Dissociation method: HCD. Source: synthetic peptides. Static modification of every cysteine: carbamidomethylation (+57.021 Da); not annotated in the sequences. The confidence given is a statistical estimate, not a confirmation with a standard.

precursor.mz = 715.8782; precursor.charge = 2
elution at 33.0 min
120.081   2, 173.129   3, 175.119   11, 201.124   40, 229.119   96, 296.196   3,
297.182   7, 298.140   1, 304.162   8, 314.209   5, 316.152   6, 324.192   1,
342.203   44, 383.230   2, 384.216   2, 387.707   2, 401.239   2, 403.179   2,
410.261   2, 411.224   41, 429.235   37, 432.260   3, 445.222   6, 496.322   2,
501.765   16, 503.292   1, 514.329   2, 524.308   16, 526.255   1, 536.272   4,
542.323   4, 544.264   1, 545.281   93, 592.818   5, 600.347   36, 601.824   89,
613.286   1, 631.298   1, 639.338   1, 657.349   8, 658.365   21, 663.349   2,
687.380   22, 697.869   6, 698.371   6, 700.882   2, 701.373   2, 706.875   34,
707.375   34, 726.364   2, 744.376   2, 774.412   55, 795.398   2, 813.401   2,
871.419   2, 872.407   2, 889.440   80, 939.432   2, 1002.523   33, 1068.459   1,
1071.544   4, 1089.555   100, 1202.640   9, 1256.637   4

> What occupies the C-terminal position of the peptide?
Arginine, symbol R.

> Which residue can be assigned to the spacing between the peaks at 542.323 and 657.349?
For a gap of 115.026, the match is aspartate (D), with residue mass 115.027.

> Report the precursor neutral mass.
Computed: 1429.742 Da. Method: (m/z − 1.00728) × 2.

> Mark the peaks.
175.119 y1 +R
304.162 y2 +E
432.260 y3 +K
503.292 y4 +A
600.347 y5 +P
687.380 y6 +S
774.412 y7 +S
387.707 y7++
889.440 y8 +D
445.222 y8++
1002.523 y9 +L
501.765 y9++
1089.555 y10 +S
545.281 y10++
1202.640 y11 +I
601.824 y11++
658.365 y12++ +L
229.119 b2 +DL
342.203 b3 +I
429.235 b4 +S
542.323 b5 +L
657.349 b6 +D
744.376 b7 +S
1256.637 b12
872.407 y8-NH3
1071.544 y10-H2O
536.272 y10-H2O++
592.818 y11-H2O++
324.192 b3-H2O
411.224 b4-H2O
524.308 b5-H2O
639.338 b6-H2O
726.364 b7-H2O
813.401 b8-H2O
201.124 a2
314.209 a3
401.239 a4
706.875 parent-H2O++
298.140 internal SLD-H2O
316.152 internal SLD
707.375 parent-H2O++ iso1

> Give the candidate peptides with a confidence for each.
  DLISLDSSPAKER: 99%

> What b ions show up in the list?
b2, b3, b4, b5, b6, b7 and b12.

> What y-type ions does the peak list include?
y1, y2, y3, y4, y5, y6, y7, y8, y9, y10, y11 and y12.

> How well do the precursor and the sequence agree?
Theoretical m/z = 715.8779, thus error = +0.4 ppm.